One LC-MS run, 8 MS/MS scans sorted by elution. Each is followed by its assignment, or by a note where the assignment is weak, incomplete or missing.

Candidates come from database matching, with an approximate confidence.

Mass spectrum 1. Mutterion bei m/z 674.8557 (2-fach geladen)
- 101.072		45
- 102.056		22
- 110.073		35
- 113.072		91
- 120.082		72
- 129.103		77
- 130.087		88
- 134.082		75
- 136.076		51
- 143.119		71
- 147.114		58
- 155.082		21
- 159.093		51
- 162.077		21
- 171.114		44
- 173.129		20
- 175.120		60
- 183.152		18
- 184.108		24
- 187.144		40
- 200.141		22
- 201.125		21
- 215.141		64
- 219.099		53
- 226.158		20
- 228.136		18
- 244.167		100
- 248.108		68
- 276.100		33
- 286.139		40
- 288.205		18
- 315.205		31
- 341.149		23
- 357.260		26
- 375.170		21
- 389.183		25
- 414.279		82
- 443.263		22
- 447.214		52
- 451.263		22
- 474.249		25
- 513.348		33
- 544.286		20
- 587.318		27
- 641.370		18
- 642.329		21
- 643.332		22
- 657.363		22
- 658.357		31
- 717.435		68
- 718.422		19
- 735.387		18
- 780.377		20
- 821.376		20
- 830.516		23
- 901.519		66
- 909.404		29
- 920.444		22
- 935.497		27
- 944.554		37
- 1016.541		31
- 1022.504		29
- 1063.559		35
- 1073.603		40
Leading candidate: [Carbamidomethyl]-M[Oxidation]AENLGFVGPLK (0.65)
Interpreted peaks:
- 101.072		45 unassigned
- 102.056		22 immonium E
- 110.073		35 unassigned
- 113.072		91 unassigned
- 120.082		72 immonium F
- 129.103		77 y1-H2O
- 130.087		88 y1-NH3
- 134.082		75 unassigned
- 136.076		51 unassigned
- 143.119		71 unassigned
- 147.114		58 y1
- 155.082		21 unassigned
- 159.093		51 unassigned
- 162.077		21 unassigned
- 171.114		44 unassigned
- 173.129		20 unassigned
- 175.120		60 unassigned
- 183.152		18 unassigned
- 184.108		24 unassigned
- 187.144		40 unassigned
- 200.141		22 unassigned
- 201.125		21 unassigned
- 215.141		64 unassigned
- 219.099		53 unassigned
- 226.158		20 unassigned
- 228.136		18 unassigned
- 244.167		100 unassigned
- 248.108		68 a2
- 276.100		33 b2
- 286.139		40 unassigned
- 288.205		18 unassigned
- 315.205		31 unassigned
- 341.149		23 b3-CH4SO
- 357.260		26 unassigned
- 375.170		21 unassigned
- 389.183		25 unassigned
- 414.279		82 y4
- 443.263		22 unassigned
- 447.214		52 unassigned
- 451.263		22 unassigned
- 474.249		25 unassigned
- 513.348		33 y5
- 544.286		20 unassigned
- 587.318		27 unassigned
- 641.370		18 unassigned
- 642.329		21 unassigned
- 643.332		22 unassigned
- 657.363		22 unassigned
- 658.357		31 unassigned
- 717.435		68 y7
- 718.422		19 unassigned
- 735.387		18 unassigned
- 780.377		20 unassigned
- 821.376		20 unassigned
- 830.516		23 y8
- 901.519		66 unassigned
- 909.404		29 unassigned
- 920.444		22 unassigned
- 935.497		27 unassigned
- 944.554		37 y9
- 1016.541		31 unassigned
- 1022.504		29 unassigned
- 1063.559		35 unassigned
- 1073.603		40 y10

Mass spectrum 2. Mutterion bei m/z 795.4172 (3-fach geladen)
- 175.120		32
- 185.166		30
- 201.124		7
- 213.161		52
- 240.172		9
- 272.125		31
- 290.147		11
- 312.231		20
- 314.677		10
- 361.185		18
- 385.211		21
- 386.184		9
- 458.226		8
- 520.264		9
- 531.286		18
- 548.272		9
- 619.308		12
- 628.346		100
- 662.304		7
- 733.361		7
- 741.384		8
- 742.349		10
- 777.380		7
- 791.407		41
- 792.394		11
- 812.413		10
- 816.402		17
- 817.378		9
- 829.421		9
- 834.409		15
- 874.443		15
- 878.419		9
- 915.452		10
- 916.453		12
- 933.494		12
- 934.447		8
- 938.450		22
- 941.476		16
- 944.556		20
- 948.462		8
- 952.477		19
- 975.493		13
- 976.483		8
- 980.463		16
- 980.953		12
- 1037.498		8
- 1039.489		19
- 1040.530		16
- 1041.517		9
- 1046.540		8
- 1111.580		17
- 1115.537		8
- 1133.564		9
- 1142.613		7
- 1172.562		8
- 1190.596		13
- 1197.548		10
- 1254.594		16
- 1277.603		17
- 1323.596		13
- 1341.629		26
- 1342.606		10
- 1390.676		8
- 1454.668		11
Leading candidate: VLVIGM[Oxidation]GNSGTDIAVEASH[Carbamidomethyl]LAEK (0.35)
Interpreted peaks:
- 175.120		32 unassigned
- 185.166		30 a2
- 201.124		7 unassigned
- 213.161		52 b2
- 240.172		9 unassigned
- 272.125		31 unassigned
- 290.147		11 unassigned
- 312.231		20 b3
- 314.677		10 unassigned
- 361.185		18 unassigned
- 385.211		21 unassigned
- 386.184		9 unassigned
- 458.226		8 unassigned
- 520.264		9 unassigned
- 531.286		18 unassigned
- 548.272		9 unassigned
- 619.308		12 unassigned
- 628.346		100 unassigned
- 662.304		7 unassigned
- 733.361		7 unassigned
- 741.384		8 y6
- 742.349		10 unassigned
- 777.380		7 unassigned
- 791.407		41 unassigned
- 792.394		11 unassigned
- 812.413		10 y7
- 816.402		17 unassigned
- 817.378		9 unassigned
- 829.421		9 unassigned
- 834.409		15 unassigned
- 874.443		15 unassigned
- 878.419		9 y17^2+
- 915.452		10 unassigned
- 916.453		12 unassigned
- 933.494		12 unassigned
- 934.447		8 unassigned
- 938.450		22 unassigned
- 941.476		16 y8
- 944.556		20 unassigned
- 948.462		8 y19-CH4SO^2+
- 952.477		19 unassigned
- 975.493		13 unassigned
- 976.483		8 unassigned
- 980.463		16 y19^2+
- 980.953		12 unassigned
- 1037.498		8 unassigned
- 1039.489		19 unassigned
- 1040.530		16 y9
- 1041.517		9 unassigned
- 1046.540		8 b21-NH3^2+
- 1111.580		17 y10
- 1115.537		8 unassigned
- 1133.564		9 unassigned
- 1142.613		7 unassigned
- 1172.562		8 unassigned
- 1190.596		13 unassigned
- 1197.548		10 unassigned
- 1254.594		16 unassigned
- 1277.603		17 unassigned
- 1323.596		13 unassigned
- 1341.629		26 unassigned
- 1342.606		10 unassigned
- 1390.676		8 unassigned
- 1454.668		11 unassigned

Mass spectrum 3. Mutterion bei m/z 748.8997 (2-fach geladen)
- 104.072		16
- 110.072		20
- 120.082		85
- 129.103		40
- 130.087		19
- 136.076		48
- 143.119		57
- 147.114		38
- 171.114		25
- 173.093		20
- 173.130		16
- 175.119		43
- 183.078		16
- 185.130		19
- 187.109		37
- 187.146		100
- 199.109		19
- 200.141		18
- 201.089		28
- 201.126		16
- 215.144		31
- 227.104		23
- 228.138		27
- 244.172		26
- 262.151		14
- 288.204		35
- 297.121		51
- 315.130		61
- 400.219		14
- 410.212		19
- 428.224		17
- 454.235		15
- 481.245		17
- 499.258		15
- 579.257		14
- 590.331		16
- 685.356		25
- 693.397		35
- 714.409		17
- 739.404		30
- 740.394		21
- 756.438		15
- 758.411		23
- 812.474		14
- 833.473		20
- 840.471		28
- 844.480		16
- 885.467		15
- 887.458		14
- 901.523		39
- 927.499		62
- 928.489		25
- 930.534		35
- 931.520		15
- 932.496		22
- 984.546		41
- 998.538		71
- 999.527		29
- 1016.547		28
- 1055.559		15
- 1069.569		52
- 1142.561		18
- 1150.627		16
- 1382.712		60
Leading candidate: EANLAASFGK[Dimethyl]SINF (0.85)
Modified residues: dimethylation on K10; Matched intensity: 34%; Backbone bonds with an ion: 7 of 13
Interpreted peaks:
- 104.072		16 unassigned
- 110.072		20 unassigned
- 120.082		85 immonium F
- 129.103		40 unassigned
- 130.087		19 unassigned
- 136.076		48 unassigned
- 143.119		57 unassigned
- 147.114		38 unassigned
- 171.114		25 unassigned
- 173.093		20 a2
- 173.130		16 unassigned
- 175.119		43 unassigned
- 183.078		16 b2-H2O
- 185.130		19 unassigned
- 187.109		37 unassigned
- 187.146		100 unassigned
- 199.109		19 unassigned
- 200.141		18 unassigned
- 201.089		28 b2
- 201.126		16 unassigned
- 215.144		31 unassigned
- 227.104		23 unassigned
- 228.138		27 unassigned
- 244.172		26 unassigned
- 262.151		14 unassigned
- 288.204		35 unassigned
- 297.121		51 b3-H2O
- 315.130		61 b3
- 400.219		14 a4
- 410.212		19 b4-H2O
- 428.224		17 b4
- 454.235		15 unassigned
- 481.245		17 b5-H2O
- 499.258		15 b5
- 579.257		14 unassigned
- 590.331		16 unassigned
- 685.356		25 unassigned
- 693.397		35 y6
- 714.409		17 unassigned
- 739.404		30 unassigned
- 740.394		21 precursor-NH3^2+
- 756.438		15 unassigned
- 758.411		23 unassigned
- 812.474		14 unassigned
- 833.473		20 unassigned
- 840.471		28 y7
- 844.480		16 unassigned
- 885.467		15 unassigned
- 887.458		14 unassigned
- 901.523		39 unassigned
- 927.499		62 y8
- 928.489		25 unassigned
- 930.534		35 unassigned
- 931.520		15 unassigned
- 932.496		22 unassigned
- 984.546		41 unassigned
- 998.538		71 y9
- 999.527		29 b10-H2O
- 1016.547		28 unassigned
- 1055.559		15 unassigned
- 1069.569		52 y10
- 1142.561		18 unassigned
- 1150.627		16 unassigned
- 1382.712		60 unassigned

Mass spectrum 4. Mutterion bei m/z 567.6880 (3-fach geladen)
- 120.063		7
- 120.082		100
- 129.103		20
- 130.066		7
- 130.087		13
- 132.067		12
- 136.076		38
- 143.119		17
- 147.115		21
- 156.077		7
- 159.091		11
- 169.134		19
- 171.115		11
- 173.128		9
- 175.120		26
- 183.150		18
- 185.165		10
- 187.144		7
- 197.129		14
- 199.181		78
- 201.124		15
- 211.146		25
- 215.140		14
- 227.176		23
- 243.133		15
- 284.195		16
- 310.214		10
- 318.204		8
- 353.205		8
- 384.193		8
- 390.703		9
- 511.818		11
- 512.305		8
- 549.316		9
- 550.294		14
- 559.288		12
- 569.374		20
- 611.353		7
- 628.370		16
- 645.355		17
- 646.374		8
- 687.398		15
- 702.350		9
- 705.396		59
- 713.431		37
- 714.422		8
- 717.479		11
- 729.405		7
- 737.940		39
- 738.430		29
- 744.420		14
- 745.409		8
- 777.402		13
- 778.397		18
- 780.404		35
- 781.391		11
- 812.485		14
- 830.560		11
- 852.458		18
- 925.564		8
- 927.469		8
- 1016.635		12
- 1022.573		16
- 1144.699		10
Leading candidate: LITTQQWLIK[Dimethyl]LTSK (0.85)
Modified residues: dimethylation on K10; Matched intensity: 26%; Backbone bonds with an ion: 7 of 13
Interpreted peaks:
- 120.063		7 unassigned
- 120.082		100 unassigned
- 129.103		20 unassigned
- 130.066		7 unassigned
- 130.087		13 y1-NH3
- 132.067		12 unassigned
- 136.076		38 unassigned
- 143.119		17 unassigned
- 147.115		21 y1
- 156.077		7 unassigned
- 159.091		11 immonium W
- 169.134		19 unassigned
- 171.115		11 unassigned
- 173.128		9 unassigned
- 175.120		26 unassigned
- 183.150		18 unassigned
- 185.165		10 unassigned
- 187.144		7 unassigned
- 197.129		14 unassigned
- 199.181		78 a2
- 201.124		15 unassigned
- 211.146		25 unassigned
- 215.140		14 unassigned
- 227.176		23 b2
- 243.133		15 unassigned
- 284.195		16 unassigned
- 310.214		10 b3-H2O
- 318.204		8 unassigned
- 353.205		8 unassigned
- 384.193		8 unassigned
- 390.703		9 unassigned
- 511.818		11 unassigned
- 512.305		8 unassigned
- 549.316		9 unassigned
- 550.294		14 unassigned
- 559.288		12 unassigned
- 569.374		20 WLIK[Dimethyl] internal
- 611.353		7 unassigned
- 628.370		16 y10-NH3^2+
- 645.355		17 unassigned
- 646.374		8 unassigned
- 687.398		15 y11^2+
- 702.350		9 unassigned
- 705.396		59 unassigned
- 713.431		37 unassigned
- 714.422		8 unassigned
- 717.479		11 y6
- 729.405		7 y12-NH3^2+
- 737.940		39 y12^2+
- 738.430		29 unassigned
- 744.420		14 unassigned
- 745.409		8 unassigned
- 777.402		13 unassigned
- 778.397		18 unassigned
- 780.404		35 unassigned
- 781.391		11 unassigned
- 812.485		14 unassigned
- 830.560		11 y7
- 852.458		18 unassigned
- 925.564		8 unassigned
- 927.469		8 unassigned
- 1016.635		12 y8
- 1022.573		16 unassigned
- 1144.699		10 y9

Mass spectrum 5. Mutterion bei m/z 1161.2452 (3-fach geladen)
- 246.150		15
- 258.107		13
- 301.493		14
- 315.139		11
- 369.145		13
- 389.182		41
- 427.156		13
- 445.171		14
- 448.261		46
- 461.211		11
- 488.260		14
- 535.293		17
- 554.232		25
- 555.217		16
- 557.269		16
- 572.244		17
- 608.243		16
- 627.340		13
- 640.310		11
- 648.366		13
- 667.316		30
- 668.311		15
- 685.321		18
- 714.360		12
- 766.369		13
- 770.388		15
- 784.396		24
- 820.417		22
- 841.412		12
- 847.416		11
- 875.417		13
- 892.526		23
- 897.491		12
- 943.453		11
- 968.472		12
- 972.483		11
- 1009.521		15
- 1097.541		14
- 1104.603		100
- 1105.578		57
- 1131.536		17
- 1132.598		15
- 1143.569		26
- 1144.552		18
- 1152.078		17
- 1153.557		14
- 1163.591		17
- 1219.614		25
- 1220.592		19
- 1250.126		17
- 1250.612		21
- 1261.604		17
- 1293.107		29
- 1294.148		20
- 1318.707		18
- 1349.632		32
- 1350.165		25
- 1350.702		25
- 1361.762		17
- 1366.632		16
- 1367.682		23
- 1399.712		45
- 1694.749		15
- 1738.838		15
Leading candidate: EGAEGQIVLSGDSGK[Methyl]ATEGPFAM[Oxidation]DPDSGFLLVTR (0.20) / EGAEGQIVLSGDSGKATE[Methyl]GPFAM[Oxidation]DPDSGFLLVTR (0.05) / EGAEGQIVLSGD[Methyl]SGKATEGPFAM[Oxidation]DPDSGFLLVTR (0.05)
Interpreted peaks (best match):
- 246.150		15 unassigned
- 258.107		13 b3
- 301.493		14 unassigned
- 315.139		11 unassigned
- 369.145		13 b4-H2O
- 389.182		41 unassigned
- 427.156		13 unassigned
- 445.171		14 unassigned
- 448.261		46 unassigned
- 461.211		11 unassigned
- 488.260		14 unassigned
- 535.293		17 unassigned
- 554.232		25 unassigned
- 555.217		16 unassigned
- 557.269		16 unassigned
- 572.244		17 unassigned
- 608.243		16 unassigned
- 627.340		13 unassigned
- 640.310		11 unassigned
- 648.366		13 unassigned
- 667.316		30 b7-H2O
- 668.311		15 unassigned
- 685.321		18 b7
- 714.360		12 unassigned
- 766.369		13 b8-H2O
- 770.388		15 unassigned
- 784.396		24 b8
- 820.417		22 unassigned
- 841.412		12 y15^2+
- 847.416		11 unassigned
- 875.417		13 unassigned
- 892.526		23 y8
- 897.491		12 unassigned
- 943.453		11 unassigned
- 968.472		12 unassigned
- 972.483		11 unassigned
- 1009.521		15 unassigned
- 1097.541		14 unassigned
- 1104.603		100 y10
- 1105.578		57 unassigned
- 1131.536		17 unassigned
- 1132.598		15 unassigned
- 1143.569		26 unassigned
- 1144.552		18 unassigned
- 1152.078		17 unassigned
- 1153.557		14 unassigned
- 1163.591		17 y22^2+
- 1219.614		25 y11
- 1220.592		19 unassigned
- 1250.126		17 unassigned
- 1250.612		21 unassigned
- 1261.604		17 unassigned
- 1293.107		29 y25^2+
- 1294.148		20 unassigned
- 1318.707		18 unassigned
- 1349.632		32 y26^2+
- 1350.165		25 unassigned
- 1350.702		25 unassigned
- 1361.762		17 unassigned
- 1366.632		16 unassigned
- 1367.682		23 unassigned
- 1399.712		45 unassigned
- 1694.749		15 unassigned
- 1738.838		15 y16

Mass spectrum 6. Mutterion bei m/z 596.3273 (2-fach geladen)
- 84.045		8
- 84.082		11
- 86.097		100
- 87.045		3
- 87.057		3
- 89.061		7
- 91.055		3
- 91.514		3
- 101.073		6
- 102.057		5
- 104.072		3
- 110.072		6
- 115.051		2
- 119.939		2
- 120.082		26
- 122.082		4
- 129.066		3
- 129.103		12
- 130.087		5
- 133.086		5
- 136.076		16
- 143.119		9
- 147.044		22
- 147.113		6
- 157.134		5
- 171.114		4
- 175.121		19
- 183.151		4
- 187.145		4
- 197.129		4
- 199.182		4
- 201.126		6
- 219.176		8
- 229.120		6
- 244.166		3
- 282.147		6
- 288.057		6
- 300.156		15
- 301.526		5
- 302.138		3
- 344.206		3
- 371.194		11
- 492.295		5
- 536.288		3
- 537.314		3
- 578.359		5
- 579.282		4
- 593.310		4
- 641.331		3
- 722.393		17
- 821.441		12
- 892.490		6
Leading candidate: [Formyl]-LSAAVTEAFVR (0.85)
Modified residues: formylation on the N-terminus; Matched intensity: 58%; Backbone bonds with an ion: 6 of 10
Interpreted peaks:
- 84.045		8 immonium E-H2O
- 84.082		11 unassigned
- 86.097		100 immonium L/I
- 87.045		3 unassigned
- 87.057		3 unassigned
- 89.061		7 unassigned
- 91.055		3 unassigned
- 91.514		3 unassigned
- 101.073		6 unassigned
- 102.057		5 immonium E
- 104.072		3 unassigned
- 110.072		6 unassigned
- 115.051		2 unassigned
- 119.939		2 unassigned
- 120.082		26 immonium F
- 122.082		4 unassigned
- 129.066		3 unassigned
- 129.103		12 unassigned
- 130.087		5 unassigned
- 133.086		5 unassigned
- 136.076		16 unassigned
- 143.119		9 AV-CO internal
- 147.044		22 unassigned
- 147.113		6 unassigned
- 157.134		5 unassigned
- 171.114		4 AV internal
- 175.121		19 y1
- 183.151		4 unassigned
- 187.145		4 unassigned
- 197.129		4 unassigned
- 199.182		4 unassigned
- 201.126		6 a2
- 219.176		8 unassigned
- 229.120		6 b2
- 244.166		3 unassigned
- 282.147		6 b3-H2O
- 288.057		6 unassigned
- 300.156		15 b3
- 301.526		5 unassigned
- 302.138		3 TEA internal
- 344.206		3 unassigned
- 371.194		11 b4
- 492.295		5 y4
- 536.288		3 unassigned
- 537.314		3 unassigned
- 578.359		5 unassigned
- 579.282		4 unassigned
- 593.310		4 unassigned
- 641.331		3 unassigned
- 722.393		17 y6
- 821.441		12 y7
- 892.490		6 y8

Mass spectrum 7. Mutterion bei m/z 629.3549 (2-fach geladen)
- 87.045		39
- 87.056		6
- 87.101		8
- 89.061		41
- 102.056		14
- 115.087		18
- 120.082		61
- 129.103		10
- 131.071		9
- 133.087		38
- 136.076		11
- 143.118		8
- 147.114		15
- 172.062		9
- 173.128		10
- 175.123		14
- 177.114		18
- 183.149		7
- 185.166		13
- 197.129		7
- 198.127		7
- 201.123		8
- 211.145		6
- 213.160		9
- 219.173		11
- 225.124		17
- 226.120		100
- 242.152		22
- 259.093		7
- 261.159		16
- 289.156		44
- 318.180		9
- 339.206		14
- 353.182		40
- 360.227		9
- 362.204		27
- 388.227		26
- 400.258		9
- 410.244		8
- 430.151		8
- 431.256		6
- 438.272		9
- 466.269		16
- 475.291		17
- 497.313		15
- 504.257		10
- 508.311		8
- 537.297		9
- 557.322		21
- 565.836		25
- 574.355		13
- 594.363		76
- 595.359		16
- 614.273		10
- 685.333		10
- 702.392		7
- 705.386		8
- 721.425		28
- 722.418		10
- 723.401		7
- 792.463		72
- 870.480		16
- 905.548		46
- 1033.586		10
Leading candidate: [Formyl]-IFVFEPPPGVK (0.85)
Modified residues: formylation on the N-terminus; Matched intensity: 29%; Backbone bonds with an ion: 7 of 10
Interpreted peaks:
- 87.045		39 unassigned
- 87.056		6 unassigned
- 87.101		8 unassigned
- 89.061		41 unassigned
- 102.056		14 immonium E
- 115.087		18 unassigned
- 120.082		61 immonium F
- 129.103		10 y1-H2O
- 131.071		9 unassigned
- 133.087		38 unassigned
- 136.076		11 unassigned
- 143.118		8 unassigned
- 147.114		15 y1
- 172.062		9 unassigned
- 173.128		10 unassigned
- 175.123		14 unassigned
- 177.114		18 unassigned
- 183.149		7 unassigned
- 185.166		13 unassigned
- 197.129		7 unassigned
- 198.127		7 unassigned
- 201.123		8 unassigned
- 211.145		6 unassigned
- 213.160		9 unassigned
- 219.173		11 unassigned
- 225.124		17 unassigned
- 226.120		100 unassigned
- 242.152		22 unassigned
- 259.093		7 unassigned
- 261.159		16 a2
- 289.156		44 b2
- 318.180		9 unassigned
- 339.206		14 unassigned
- 353.182		40 unassigned
- 360.227		9 a3
- 362.204		27 y7^2+
- 388.227		26 b3
- 400.258		9 y4
- 410.244		8 unassigned
- 430.151		8 unassigned
- 431.256		6 unassigned
- 438.272		9 unassigned
- 466.269		16 unassigned
- 475.291		17 unassigned
- 497.313		15 y5
- 504.257		10 unassigned
- 508.311		8 unassigned
- 537.297		9 unassigned
- 557.322		21 unassigned
- 565.836		25 unassigned
- 574.355		13 unassigned
- 594.363		76 y6
- 595.359		16 unassigned
- 614.273		10 unassigned
- 685.333		10 unassigned
- 702.392		7 unassigned
- 705.386		8 y7-H2O
- 721.425		28 unassigned
- 722.418		10 unassigned
- 723.401		7 y7
- 792.463		72 unassigned
- 870.480		16 y8
- 905.548		46 unassigned
- 1033.586		10 unassigned

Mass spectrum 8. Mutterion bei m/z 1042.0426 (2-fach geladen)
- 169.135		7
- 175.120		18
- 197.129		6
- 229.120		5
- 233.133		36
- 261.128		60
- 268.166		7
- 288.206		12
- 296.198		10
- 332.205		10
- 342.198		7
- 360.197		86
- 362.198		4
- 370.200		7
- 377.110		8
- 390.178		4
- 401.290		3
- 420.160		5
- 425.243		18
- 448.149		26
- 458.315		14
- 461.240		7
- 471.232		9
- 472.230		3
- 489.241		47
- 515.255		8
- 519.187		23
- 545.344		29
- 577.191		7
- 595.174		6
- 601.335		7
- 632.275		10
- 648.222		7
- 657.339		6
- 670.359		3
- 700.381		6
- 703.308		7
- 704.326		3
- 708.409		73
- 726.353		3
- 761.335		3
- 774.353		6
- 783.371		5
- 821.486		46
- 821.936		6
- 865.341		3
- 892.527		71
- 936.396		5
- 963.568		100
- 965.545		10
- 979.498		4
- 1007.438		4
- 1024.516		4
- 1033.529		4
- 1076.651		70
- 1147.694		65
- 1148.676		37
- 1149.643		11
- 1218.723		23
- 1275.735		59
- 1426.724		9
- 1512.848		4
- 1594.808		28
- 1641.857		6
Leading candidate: M[Oxidation]LVEPAC[Trioxidation]GAALAAIYSGLLR (0.90)
Modified residues: oxidation on M1 and trioxidation on C7; Matched intensity: 81%; Backbone bonds with an ion: 17 of 19
Interpreted peaks:
- 169.135		7 unassigned
- 175.120		18 y1
- 197.129		6 b2-CH4SO
- 229.120		5 VE internal
- 233.133		36 a2
- 261.128		60 b2
- 268.166		7 unassigned
- 288.206		12 y2
- 296.198		10 b3-CH4SO
- 332.205		10 a3
- 342.198		7 unassigned
- 360.197		86 b3
- 362.198		4 unassigned
- 370.200		7 unassigned
- 377.110		8 unassigned
- 390.178		4 unassigned
- 401.290		3 y3
- 420.160		5 unassigned
- 425.243		18 b4-CH4SO
- 448.149		26 PAC[Trioxidation]GA internal
- 458.315		14 y4
- 461.240		7 unassigned
- 471.232		9 b4-H2O
- 472.230		3 unassigned
- 489.241		47 b4
- 515.255		8 unassigned
- 519.187		23 PAC[Trioxidation]GAA internal
- 545.344		29 y5
- 577.191		7 unassigned
- 595.174		6 unassigned
- 601.335		7 unassigned
- 632.275		10 unassigned
- 648.222		7 unassigned
- 657.339		6 b6
- 670.359		3 unassigned
- 700.381		6 unassigned
- 703.308		7 unassigned
- 704.326		3 unassigned
- 708.409		73 y6
- 726.353		3 unassigned
- 761.335		3 unassigned
- 774.353		6 unassigned
- 783.371		5 unassigned
- 821.486		46 y7
- 821.936		6 unassigned
- 865.341		3 b8
- 892.527		71 y8
- 936.396		5 b9
- 963.568		100 y9
- 965.545		10 unassigned
- 979.498		4 unassigned
- 1007.438		4 unassigned
- 1024.516		4 unassigned
- 1033.529		4 precursor-NH3^2+
- 1076.651		70 y10
- 1147.694		65 y11
- 1148.676		37 unassigned
- 1149.643		11 unassigned
- 1218.723		23 y12
- 1275.735		59 y13
- 1426.724		9 y14
- 1512.848		4 unassigned
- 1594.808		28 y16
- 1641.857		6 unassigned

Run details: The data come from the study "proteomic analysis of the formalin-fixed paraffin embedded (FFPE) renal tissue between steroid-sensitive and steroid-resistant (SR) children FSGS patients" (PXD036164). Derived from Homo sapiens. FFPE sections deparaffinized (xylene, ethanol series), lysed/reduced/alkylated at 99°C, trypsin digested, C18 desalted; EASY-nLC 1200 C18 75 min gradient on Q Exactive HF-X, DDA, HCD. Experimental condition: material: kidney biopsy, formalin-fixed paraffin-embedded; clinical group: focal segmental glomerulosclerosis (children). The peptides result from digestion with trypsin. Method used for fragmentation: HCD.